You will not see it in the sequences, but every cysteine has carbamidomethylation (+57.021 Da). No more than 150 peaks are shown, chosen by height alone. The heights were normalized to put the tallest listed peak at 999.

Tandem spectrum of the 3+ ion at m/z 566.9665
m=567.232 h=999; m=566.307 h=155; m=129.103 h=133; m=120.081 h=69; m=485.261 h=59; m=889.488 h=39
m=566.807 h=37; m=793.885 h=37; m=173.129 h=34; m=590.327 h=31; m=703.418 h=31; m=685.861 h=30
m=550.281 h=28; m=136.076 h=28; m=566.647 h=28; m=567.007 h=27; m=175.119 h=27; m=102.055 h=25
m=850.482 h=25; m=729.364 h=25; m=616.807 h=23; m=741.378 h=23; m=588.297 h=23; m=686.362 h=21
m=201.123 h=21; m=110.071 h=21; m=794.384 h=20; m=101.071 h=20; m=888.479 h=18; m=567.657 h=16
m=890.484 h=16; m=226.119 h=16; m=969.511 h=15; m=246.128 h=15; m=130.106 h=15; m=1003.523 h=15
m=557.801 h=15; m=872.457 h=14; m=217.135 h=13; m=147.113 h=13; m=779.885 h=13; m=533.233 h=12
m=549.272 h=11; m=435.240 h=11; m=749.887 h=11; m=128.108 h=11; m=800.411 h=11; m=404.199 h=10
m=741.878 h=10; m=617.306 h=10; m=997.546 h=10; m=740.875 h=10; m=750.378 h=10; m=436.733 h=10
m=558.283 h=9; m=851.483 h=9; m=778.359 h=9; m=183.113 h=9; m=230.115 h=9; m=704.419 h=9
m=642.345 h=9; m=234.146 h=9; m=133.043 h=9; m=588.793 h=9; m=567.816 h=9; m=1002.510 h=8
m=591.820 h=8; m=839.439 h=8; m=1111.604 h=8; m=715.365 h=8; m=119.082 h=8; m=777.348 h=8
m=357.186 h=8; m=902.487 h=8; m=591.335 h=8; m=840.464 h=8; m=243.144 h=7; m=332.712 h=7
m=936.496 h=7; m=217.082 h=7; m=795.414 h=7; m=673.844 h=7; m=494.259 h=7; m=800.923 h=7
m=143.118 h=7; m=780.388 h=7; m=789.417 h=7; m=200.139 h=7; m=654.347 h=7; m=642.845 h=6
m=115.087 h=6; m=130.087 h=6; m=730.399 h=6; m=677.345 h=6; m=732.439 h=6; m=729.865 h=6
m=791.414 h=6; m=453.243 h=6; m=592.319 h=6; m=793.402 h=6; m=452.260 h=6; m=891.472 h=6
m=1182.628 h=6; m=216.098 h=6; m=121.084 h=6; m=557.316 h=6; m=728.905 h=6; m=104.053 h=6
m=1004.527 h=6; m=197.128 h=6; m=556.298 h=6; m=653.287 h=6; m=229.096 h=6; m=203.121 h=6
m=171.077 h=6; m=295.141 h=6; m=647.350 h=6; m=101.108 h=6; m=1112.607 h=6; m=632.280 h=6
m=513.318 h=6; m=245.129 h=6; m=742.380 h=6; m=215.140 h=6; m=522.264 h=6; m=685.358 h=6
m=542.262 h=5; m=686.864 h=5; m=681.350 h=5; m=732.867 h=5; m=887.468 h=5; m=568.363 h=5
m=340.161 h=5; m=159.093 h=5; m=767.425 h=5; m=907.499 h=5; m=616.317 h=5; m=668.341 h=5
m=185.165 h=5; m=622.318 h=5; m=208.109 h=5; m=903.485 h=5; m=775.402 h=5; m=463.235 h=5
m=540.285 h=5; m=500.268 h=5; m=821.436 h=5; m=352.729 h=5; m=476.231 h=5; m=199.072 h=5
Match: VTQSTANFFISEARK (0.99)
Formula: C75H119N21O24
Calculated mass: 1697.8737 Da
Mass error: +2.3 ppm
Bond coverage: 11 of 14
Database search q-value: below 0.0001
Order not fixed by the main ion series: S11-R14
Peak annotations:
imm(Q)	101.071
imm(K)	101.108
imm(E)	102.055
imm(F)	120.081
imm(F) M+1	121.084
y1-H2O	129.103
y1-NH3	130.087
y1-H2O M+1	130.106
y1	147.113
a2	173.129
b2-H2O	183.113
b2	201.123
y4-H2O^2	243.144
internal-EAR	357.186
y9^2	556.298
b6	588.297
y5	590.327
y5 M+1	591.335
y10^2	591.820
y10^2 M+1	592.319
y11^2	642.345
y11^2 M+1	642.845
y12-NH3^2	677.345
y12^2	685.861
y12^2 M+1	686.362
y12^2 M+2	686.864
y6	703.418
y6 M+1	704.419
y13-H2O^2	740.875
y13-NH3^2	741.378
y13-NH3^2 M+1	741.878
y13-NH3^2 M+2	742.380
y13^2	749.887
y14^2	800.411
y7	850.482
y7 M+1	851.483
y8	997.546
y10	1182.628

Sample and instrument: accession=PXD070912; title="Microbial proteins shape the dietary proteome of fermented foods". Sample conditions: material: tempeh; extract: SDS lysate, S-Trap tryptic peptides. The proteins had been digested by trypsin. Recorded with HCD fragmentation (instrument: Orbitrap Exploris 480).